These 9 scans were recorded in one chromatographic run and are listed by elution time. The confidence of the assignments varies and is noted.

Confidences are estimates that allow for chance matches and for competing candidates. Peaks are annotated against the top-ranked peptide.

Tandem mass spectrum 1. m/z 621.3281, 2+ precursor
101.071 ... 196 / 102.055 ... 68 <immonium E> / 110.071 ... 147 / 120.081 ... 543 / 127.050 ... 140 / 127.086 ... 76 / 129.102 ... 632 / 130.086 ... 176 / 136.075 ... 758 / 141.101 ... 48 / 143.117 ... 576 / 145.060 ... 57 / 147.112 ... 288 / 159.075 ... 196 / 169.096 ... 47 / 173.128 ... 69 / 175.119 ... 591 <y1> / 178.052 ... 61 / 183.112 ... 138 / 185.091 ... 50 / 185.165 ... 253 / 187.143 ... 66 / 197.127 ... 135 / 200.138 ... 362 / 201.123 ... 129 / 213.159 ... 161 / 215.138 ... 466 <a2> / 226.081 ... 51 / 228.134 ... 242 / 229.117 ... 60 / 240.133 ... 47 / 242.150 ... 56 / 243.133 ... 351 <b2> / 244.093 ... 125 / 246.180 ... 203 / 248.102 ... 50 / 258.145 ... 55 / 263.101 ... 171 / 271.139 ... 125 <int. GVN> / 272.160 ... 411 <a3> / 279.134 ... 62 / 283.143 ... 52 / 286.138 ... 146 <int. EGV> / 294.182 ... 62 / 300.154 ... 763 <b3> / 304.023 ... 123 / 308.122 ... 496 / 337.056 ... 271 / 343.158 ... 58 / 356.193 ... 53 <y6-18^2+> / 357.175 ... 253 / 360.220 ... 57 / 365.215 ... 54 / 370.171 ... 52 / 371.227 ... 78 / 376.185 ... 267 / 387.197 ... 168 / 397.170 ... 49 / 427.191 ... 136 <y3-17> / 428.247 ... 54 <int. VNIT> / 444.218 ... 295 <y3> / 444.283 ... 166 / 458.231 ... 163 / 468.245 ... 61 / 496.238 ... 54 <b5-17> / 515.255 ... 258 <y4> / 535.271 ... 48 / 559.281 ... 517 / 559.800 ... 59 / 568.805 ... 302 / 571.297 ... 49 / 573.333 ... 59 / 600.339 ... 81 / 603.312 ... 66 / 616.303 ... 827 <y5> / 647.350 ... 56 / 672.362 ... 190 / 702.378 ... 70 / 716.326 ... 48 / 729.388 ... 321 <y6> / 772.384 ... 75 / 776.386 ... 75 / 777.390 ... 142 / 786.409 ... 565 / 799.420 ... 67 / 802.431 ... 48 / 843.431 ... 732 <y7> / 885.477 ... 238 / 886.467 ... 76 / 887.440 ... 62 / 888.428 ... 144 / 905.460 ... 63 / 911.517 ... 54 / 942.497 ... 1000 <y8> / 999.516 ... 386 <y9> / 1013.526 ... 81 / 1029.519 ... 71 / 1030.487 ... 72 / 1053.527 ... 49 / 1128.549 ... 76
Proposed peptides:
#1 LEGVNITAPD[Carbamidomethyl]R: tentative, 50%
#2 [Carbamidomethyl]-LEGVNITAPDR: doubtful, 15%
#3 LE[Carbamidomethyl]GVNITAPDR: doubtful, 5%
#4 something else: doubtful, 30%
The peaks do not settle the modification site.

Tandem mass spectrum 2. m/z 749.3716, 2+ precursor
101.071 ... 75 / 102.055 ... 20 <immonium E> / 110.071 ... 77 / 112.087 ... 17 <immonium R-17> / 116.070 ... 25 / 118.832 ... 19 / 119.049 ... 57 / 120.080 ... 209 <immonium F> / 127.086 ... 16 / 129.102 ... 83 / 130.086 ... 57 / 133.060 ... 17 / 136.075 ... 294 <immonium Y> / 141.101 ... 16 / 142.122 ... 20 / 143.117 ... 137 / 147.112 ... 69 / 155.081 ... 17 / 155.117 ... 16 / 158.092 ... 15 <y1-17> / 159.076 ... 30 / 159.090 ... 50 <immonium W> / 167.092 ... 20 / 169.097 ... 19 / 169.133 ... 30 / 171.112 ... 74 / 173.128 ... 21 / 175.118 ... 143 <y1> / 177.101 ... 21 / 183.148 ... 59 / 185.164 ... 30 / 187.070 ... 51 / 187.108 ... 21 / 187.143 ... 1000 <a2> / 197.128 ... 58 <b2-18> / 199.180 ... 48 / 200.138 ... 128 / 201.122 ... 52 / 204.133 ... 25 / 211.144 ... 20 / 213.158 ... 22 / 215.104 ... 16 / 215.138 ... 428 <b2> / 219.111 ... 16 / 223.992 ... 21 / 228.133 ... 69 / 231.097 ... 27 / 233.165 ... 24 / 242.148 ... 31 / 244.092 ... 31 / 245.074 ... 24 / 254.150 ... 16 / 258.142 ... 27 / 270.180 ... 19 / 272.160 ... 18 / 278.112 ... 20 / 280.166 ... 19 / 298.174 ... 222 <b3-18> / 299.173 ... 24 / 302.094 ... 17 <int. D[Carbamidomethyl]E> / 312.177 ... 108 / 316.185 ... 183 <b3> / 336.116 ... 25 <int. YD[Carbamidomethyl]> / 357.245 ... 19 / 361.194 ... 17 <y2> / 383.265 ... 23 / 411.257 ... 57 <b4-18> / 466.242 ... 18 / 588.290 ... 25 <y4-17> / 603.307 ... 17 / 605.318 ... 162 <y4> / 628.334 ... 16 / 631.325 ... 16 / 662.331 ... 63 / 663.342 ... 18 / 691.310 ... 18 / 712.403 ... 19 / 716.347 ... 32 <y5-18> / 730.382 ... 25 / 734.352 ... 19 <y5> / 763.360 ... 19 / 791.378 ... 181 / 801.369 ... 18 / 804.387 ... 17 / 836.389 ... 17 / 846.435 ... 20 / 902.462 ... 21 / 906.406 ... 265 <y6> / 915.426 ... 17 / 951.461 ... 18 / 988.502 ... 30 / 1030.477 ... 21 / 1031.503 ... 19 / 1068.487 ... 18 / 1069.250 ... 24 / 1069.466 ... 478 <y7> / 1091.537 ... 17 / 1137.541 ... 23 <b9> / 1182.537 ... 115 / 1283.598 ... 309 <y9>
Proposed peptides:
#1 TITIYD[Carbamidomethyl]EPFWR: tentative, 45%
#2 TITIYDE[Carbamidomethyl]PFWR: doubtful, 30%
#3 something else: doubtful, 25%
The peaks do not settle the modification site.

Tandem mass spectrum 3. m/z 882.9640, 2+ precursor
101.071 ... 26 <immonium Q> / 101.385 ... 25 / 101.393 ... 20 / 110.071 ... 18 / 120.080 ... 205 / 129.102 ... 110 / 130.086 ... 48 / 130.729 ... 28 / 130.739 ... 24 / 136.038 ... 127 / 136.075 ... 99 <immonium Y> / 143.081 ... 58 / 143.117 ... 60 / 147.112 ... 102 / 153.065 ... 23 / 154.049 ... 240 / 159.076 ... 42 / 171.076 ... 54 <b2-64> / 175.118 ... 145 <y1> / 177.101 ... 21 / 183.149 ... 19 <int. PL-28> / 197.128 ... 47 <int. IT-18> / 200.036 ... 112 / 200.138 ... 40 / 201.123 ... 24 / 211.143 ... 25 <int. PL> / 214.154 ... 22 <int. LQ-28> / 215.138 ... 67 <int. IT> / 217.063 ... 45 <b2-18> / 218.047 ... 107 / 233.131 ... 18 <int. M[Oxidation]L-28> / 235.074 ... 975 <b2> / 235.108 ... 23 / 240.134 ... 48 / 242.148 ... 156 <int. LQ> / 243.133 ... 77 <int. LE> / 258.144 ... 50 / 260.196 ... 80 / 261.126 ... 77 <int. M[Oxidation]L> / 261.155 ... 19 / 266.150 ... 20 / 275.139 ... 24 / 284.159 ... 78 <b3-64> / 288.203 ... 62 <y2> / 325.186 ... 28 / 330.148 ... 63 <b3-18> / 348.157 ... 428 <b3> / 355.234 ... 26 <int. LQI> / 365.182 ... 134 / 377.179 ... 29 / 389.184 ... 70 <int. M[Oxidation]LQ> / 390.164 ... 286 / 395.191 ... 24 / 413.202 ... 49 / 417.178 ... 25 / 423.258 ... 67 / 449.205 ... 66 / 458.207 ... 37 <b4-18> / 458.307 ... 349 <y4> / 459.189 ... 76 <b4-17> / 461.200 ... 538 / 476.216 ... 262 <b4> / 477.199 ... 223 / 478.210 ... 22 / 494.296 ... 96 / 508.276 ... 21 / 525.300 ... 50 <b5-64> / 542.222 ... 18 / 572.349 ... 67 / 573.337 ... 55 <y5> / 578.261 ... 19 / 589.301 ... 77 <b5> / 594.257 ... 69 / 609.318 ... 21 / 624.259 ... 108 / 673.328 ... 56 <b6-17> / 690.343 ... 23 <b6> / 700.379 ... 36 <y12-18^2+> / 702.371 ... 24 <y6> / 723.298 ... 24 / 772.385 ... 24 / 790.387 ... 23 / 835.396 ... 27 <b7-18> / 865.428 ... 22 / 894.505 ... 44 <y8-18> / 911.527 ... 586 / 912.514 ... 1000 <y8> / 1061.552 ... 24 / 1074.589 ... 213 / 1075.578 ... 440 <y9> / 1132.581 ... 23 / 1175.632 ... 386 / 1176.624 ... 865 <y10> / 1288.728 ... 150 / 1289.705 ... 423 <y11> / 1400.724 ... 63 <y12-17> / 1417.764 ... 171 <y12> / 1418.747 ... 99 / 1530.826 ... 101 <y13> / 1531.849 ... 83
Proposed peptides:
#1 SM[Oxidation]LQITYPLEN[Deamidated]GIIR: fairly confident, 95%
Bonds covered: 11 of 14
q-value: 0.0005

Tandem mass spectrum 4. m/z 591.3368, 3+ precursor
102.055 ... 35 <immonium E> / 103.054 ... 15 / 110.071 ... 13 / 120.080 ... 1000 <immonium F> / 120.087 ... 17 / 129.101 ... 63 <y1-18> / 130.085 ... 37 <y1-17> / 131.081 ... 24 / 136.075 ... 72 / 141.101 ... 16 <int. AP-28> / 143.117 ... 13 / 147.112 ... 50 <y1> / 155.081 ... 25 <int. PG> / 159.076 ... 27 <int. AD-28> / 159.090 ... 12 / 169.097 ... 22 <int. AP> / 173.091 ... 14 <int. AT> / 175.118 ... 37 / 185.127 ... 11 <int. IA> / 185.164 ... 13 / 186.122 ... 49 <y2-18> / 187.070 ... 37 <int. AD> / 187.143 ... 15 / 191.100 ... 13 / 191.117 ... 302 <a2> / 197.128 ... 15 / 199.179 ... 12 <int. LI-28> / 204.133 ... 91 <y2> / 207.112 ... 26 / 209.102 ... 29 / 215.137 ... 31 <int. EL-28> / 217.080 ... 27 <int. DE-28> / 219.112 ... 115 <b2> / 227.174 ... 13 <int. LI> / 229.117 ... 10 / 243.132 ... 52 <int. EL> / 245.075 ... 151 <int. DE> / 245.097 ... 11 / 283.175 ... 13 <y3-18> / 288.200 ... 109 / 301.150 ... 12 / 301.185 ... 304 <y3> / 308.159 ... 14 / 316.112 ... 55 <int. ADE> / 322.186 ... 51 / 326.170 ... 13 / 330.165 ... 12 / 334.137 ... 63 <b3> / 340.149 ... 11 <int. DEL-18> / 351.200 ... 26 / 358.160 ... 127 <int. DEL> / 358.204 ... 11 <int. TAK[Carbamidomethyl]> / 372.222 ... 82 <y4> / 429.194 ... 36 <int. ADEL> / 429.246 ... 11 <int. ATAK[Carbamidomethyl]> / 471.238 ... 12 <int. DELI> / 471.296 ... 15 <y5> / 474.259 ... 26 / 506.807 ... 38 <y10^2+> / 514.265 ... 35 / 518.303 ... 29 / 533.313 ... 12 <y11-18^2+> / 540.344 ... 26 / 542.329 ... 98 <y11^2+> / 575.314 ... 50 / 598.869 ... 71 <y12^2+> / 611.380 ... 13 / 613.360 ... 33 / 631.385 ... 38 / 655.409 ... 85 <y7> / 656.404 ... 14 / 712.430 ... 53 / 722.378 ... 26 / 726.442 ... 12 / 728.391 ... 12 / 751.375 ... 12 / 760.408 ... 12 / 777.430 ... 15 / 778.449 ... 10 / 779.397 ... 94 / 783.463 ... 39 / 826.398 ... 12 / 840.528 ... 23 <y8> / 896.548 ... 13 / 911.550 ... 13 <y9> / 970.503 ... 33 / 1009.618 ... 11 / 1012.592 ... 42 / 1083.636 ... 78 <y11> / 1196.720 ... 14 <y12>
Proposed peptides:
#1 FADELIATAK[Carbamidomethyl]AIVAPGK: tentative, 45%
#2 something else: tentative, 55%

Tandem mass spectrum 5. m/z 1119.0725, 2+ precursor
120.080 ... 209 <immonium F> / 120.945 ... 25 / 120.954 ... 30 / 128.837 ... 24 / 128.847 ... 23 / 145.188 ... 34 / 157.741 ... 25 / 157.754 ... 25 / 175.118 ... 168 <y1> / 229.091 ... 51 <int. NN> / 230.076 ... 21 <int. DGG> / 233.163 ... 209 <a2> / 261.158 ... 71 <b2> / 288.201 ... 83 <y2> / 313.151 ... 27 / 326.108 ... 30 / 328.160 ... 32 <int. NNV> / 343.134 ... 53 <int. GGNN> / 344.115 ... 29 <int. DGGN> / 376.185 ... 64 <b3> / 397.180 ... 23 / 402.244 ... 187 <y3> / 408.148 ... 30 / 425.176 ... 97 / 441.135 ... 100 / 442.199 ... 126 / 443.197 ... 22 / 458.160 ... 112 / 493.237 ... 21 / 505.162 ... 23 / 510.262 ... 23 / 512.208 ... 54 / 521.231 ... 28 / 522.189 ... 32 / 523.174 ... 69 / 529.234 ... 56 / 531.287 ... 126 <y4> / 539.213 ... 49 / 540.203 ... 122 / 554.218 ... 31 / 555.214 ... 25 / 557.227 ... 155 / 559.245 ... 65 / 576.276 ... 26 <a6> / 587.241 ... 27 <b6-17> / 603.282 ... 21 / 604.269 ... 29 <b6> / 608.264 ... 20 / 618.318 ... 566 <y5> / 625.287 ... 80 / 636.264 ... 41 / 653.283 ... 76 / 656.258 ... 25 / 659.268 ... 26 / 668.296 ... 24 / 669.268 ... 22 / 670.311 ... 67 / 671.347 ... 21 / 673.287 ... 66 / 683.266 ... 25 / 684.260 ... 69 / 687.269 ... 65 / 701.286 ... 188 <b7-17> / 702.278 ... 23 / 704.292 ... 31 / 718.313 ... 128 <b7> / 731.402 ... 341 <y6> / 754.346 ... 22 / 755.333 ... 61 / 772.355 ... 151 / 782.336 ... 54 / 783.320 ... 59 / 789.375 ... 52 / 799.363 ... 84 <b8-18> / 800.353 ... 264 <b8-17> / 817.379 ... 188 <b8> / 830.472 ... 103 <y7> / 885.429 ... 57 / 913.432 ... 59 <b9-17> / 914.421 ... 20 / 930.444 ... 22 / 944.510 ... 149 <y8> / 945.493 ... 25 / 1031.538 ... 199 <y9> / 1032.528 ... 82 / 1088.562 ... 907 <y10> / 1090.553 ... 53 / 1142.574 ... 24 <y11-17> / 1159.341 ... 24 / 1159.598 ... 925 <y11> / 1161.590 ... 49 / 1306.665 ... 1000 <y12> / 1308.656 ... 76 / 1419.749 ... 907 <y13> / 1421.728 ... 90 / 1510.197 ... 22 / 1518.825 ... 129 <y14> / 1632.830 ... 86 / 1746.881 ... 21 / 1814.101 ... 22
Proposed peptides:
#1 FIDGGNNVLFAGSNVISENIR isolated at M+1: confident, 99%
Bonds covered: 17 of 20
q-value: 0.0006

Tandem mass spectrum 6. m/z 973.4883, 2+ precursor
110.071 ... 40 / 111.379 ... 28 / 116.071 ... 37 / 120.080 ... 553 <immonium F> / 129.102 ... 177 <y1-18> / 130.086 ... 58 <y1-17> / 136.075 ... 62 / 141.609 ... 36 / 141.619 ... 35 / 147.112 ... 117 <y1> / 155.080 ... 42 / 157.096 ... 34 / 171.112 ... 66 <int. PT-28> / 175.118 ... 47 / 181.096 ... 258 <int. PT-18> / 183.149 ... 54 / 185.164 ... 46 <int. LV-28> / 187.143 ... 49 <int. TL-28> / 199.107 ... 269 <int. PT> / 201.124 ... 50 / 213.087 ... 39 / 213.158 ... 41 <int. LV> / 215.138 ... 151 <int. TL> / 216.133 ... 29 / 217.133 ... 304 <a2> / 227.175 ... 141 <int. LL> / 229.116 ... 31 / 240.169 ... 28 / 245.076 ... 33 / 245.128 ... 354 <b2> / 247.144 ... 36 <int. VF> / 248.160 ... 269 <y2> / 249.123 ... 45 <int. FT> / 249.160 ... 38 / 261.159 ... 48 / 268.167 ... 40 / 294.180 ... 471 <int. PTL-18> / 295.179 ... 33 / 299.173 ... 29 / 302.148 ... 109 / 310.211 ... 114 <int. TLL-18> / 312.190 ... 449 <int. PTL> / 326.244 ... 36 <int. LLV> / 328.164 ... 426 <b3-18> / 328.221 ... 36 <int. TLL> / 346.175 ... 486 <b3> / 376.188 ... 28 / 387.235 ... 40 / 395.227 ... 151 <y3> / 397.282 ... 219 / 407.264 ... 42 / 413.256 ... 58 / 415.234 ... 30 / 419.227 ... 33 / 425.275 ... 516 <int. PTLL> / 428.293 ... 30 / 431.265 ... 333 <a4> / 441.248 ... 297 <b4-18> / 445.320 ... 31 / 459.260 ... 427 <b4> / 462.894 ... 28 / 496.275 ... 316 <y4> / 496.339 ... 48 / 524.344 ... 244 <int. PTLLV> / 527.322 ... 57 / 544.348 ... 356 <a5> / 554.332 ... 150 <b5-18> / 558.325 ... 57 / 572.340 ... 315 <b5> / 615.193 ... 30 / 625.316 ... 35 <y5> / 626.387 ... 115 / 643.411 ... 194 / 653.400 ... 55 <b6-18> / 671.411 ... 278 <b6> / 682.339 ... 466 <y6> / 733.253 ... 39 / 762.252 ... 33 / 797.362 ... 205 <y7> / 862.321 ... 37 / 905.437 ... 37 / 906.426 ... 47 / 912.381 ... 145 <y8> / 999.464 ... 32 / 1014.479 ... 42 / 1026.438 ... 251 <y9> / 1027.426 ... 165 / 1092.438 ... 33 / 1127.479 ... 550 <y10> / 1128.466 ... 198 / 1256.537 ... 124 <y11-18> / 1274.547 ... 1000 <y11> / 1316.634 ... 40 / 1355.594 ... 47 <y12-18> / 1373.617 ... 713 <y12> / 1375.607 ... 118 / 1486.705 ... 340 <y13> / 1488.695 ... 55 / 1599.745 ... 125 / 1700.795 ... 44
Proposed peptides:
#1 FPTLLVFTNDDGETFTK isolated at M+1: confident, 99%
Bonds covered: 15 of 16
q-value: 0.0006

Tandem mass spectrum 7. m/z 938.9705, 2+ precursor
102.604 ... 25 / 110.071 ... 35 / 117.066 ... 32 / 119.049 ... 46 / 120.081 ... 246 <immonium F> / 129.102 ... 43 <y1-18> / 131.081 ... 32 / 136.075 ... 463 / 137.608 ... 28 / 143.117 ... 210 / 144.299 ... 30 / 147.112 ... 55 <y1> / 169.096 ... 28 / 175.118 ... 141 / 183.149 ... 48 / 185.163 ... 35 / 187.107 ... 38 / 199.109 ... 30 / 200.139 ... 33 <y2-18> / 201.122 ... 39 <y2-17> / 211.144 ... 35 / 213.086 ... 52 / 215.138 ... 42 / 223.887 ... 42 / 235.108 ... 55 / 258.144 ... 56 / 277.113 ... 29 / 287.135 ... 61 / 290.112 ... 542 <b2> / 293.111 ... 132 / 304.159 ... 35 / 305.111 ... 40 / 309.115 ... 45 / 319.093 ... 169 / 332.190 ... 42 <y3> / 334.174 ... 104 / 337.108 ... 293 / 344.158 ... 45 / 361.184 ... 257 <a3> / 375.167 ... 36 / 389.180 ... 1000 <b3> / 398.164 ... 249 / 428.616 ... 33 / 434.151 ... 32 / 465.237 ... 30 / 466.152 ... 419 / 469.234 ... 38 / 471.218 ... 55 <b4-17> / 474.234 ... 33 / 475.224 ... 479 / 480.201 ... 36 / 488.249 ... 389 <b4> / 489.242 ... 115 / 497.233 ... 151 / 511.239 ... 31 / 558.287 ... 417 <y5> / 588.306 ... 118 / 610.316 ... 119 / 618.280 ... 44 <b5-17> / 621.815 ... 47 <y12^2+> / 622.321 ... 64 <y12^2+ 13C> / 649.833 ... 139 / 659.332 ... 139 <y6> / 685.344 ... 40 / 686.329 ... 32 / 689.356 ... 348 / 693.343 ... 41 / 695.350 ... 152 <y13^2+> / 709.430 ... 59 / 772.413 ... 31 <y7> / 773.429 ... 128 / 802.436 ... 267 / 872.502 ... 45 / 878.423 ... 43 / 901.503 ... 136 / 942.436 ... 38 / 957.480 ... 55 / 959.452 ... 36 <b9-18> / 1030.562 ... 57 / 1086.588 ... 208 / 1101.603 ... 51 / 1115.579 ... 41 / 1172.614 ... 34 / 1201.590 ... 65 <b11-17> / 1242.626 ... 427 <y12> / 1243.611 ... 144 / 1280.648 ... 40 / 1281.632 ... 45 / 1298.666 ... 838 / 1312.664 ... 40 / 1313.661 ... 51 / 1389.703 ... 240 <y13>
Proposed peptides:
#1 [Formyl]-FNVVFPTSGQITPENAK: fairly confident, 90%
Bonds covered: 9 of 16
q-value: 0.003

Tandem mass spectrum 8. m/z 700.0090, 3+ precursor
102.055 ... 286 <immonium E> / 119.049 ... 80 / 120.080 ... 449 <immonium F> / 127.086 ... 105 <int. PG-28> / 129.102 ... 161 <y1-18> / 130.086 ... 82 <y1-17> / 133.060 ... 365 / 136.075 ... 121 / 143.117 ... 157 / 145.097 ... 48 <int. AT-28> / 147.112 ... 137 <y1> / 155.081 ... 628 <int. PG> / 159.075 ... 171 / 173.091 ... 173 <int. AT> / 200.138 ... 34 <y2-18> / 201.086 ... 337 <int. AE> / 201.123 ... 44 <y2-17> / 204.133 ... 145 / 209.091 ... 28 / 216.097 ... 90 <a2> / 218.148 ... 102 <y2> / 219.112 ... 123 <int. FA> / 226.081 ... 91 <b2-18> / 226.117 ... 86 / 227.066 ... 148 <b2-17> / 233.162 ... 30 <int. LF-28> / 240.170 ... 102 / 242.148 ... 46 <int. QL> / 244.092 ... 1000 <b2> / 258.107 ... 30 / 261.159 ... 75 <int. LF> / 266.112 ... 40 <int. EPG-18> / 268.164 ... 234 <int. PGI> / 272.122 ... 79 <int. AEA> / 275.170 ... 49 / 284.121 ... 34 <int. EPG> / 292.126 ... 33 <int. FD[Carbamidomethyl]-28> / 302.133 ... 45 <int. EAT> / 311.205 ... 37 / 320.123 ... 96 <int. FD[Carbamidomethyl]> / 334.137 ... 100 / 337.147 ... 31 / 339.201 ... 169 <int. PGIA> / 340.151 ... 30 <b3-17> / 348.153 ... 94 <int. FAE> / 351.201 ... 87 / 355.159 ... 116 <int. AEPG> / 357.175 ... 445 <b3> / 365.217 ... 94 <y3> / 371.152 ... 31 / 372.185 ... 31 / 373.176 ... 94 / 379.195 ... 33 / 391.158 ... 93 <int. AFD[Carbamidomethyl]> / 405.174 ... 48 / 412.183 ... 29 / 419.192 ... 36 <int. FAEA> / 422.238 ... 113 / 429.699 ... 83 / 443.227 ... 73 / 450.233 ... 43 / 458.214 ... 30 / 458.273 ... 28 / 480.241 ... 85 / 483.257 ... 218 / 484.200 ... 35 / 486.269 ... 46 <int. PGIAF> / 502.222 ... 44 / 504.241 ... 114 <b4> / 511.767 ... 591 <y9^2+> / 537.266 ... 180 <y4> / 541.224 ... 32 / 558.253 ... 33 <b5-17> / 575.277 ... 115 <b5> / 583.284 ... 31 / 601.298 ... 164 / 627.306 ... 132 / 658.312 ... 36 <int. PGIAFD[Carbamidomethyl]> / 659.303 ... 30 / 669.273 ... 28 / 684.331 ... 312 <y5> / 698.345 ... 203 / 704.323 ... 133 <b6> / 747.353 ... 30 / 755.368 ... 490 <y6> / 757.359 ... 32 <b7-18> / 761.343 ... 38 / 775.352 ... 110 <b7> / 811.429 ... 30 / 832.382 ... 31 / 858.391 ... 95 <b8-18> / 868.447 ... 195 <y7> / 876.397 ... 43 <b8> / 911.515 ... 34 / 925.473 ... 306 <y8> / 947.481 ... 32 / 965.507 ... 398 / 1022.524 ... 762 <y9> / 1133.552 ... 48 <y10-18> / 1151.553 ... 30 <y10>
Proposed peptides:
#1 DQLFAEATAEPGIAFD[Carbamidomethyl]FAK: leaning, 70%
#2 something else: doubtful, 30%

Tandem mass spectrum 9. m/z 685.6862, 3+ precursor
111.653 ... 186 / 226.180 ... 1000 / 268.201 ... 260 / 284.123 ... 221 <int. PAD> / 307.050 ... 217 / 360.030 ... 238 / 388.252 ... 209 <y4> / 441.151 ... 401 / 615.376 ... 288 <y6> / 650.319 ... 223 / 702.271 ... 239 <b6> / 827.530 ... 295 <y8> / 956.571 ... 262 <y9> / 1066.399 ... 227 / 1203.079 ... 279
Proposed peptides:
#1 WGDDDIPADIEVLINGLAK isolated at M+1: fairly confident, 90%
Bonds covered: 5 of 18
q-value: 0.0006

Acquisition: Species listed for the study: Dictyostelium discoideum and Salmonella enterica subsp. enterica serovar Typhimurium str. 14028S. Experimental condition: fraction: gel slice 6. The proteins were cleaved with trypsin. Instrument = Q Exactive; fragmentation = HCD.